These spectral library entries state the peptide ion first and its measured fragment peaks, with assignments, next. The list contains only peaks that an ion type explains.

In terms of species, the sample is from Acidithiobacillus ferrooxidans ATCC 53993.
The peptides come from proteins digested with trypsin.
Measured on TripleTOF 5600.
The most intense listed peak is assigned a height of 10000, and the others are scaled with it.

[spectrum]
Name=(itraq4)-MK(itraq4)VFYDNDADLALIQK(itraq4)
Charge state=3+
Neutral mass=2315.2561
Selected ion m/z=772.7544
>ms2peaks
1487.695; 10000 "b10"
1301.636; 8599 "b8"
532.357; 7568 "y3"
291.215; 7236 "y1"
402.248; 6719 "y2-NH3"
419.272; 6689 "y2"
716.468; 5874 "y5"
645.434; 5137 "y4"
548.345; 4224 "b2"
1470.658; 4116 "b10-NH3"
766.488; 3423 "a4"
401.263; 3079 "y2-H2O"
794.485; 2930 "b4"
1072.577; 2729 "b6"
944.580; 2502 "y7"
647.415; 2163 "b3"
1284.601; 1925 "b8-NH3"
1372.658; 1683 "b9"
619.419; 1545 "a3"
520.346; 1512 "a2"
957.556; 1390 "b5"
1186.622; 1384 "b7"
1015.610; 1277 "y8"
300.154; 1135 "int(ADL)"
1600.792; 1047 "b11"
136.076; 820 "imm. Y"
Match confidence: firm, 99%

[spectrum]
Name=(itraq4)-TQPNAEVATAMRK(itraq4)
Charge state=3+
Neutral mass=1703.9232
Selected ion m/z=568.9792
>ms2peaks
821.470; 10000 "y6"
1331.730; 9170 "y11"
1120.626; 8794 "y9"
1234.648; 8076 "y10"
1049.585; 7129 "y8"
804.443; 7056 "y6-NH3"
750.438; 7041 "y5"
374.216; 6665 "b2"
291.217; 6646 "y1"
246.161; 6157 "b1"
632.356; 5498 "y4-NH3"
785.379; 5430 "b6"
218.166; 4768 "a1"
561.331; 4045 "y3-NH3"
283.142; 3872 "int(PNA)"
903.533; 3171 "y7-NH3"
733.417; 3042 "y5-NH3"
1217.644; 2876 "y10-NH3"
1032.578; 2646 "y8-NH3"
656.352; 2406 "b5"
430.290; 2335 "y2-NH3"
585.306; 2214 "b4"
920.546; 2043 "y7"
578.349; 1938 "y3"
356.206; 1412 "b2-H2O"
315.128; 1362 "int(NAE)"
Match confidence: firm, 99%

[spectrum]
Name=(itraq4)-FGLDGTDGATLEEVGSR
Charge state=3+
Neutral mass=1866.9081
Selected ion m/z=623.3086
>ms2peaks
577.310; 10000 "b4"
676.324; 8169 "y6"
547.279; 6963 "y5"
462.279; 6792 "b3"
418.240; 6011 "y4"
789.396; 4993 "y7"
274.145; 4871 "y5 2+"
907.436; 4719 "b8"
890.448; 4585 "y8"
302.149; 3733 "y3-NH3"
850.410; 3618 "b7"
634.322; 3452 "b5"
175.122; 2930 "y1"
735.361; 2852 "b6"
978.446; 2632 "b9"
434.290; 2313 "a3"
1061.512; 2162 "b10-H2O"
319.169; 1942 "y3"
349.195; 1940 "b2"
658.325; 1830 "y6-H2O"
Match confidence: firm, 99%

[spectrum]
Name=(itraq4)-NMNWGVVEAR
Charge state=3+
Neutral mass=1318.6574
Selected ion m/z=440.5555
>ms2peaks
474.263; 10000 "y4"
246.156; 8066 "y2"
504.231; 7383 "b3"
259.153; 6831 "b1"
159.093; 5986 "imm. W"
630.351; 4626 "y6"
375.198; 4553 "y3"
229.126; 3997 "y2-NH3"
175.121; 3303 "y1"
573.330; 3291 "y5"
390.191; 2388 "b2"
730.303; 2241 "b5-NH3"
747.331; 2230 "b5"
158.095; 2069 "y1-NH3"
231.161; 1711 "a1"
476.240; 1604 "a3"
362.194; 1301 "a2"
662.313; 1110 "a4"
358.166; 1022 "y3-NH3"
357.192; 849 "y3-H2O"
690.311; 731 "b4"
457.238; 556 "y4-NH3"
816.435; 538 "y7"
Match confidence: firm, 99%

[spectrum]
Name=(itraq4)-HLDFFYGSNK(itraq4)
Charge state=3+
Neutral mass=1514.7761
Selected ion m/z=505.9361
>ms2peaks
120.082; 10000 "imm. F"
549.303; 7549 "y4"
291.218; 7300 "y1"
136.078; 5898 "imm. Y"
657.339; 4565 "b4"
629.349; 3416 "a4"
405.256; 3018 "y2"
712.360; 2981 "y5"
532.271; 2952 "y4-NH3"
388.235; 2856 "y2-NH3"
395.249; 2499 "b2"
492.285; 2467 "y3"
531.290; 2227 "y4-H2O"
282.169; 2034 "b1"
510.281; 1615 "b3"
Match confidence: good, 90%

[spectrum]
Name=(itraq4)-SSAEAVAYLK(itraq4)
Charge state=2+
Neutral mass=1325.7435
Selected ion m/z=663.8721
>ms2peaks
1326.750; 10000 "precursor"
590.288; 8364 "b5"
291.217; 6445 "y1"
638.398; 5107 "y4"
519.259; 5000 "b4"
404.295; 4207 "y2"
567.353; 3496 "y3"
760.398; 3477 "b7"
689.360; 3452 "b6"
390.210; 2196 "b3"
737.465; 2051 "y5"
232.145; 1736 "b1"
923.454; 1635 "b8"
1095.615; 1611 "y9"
319.176; 1465 "b2"
272.122; 732 "int(AEA)"
204.149; 586 "a1"
Match confidence: firm, 99%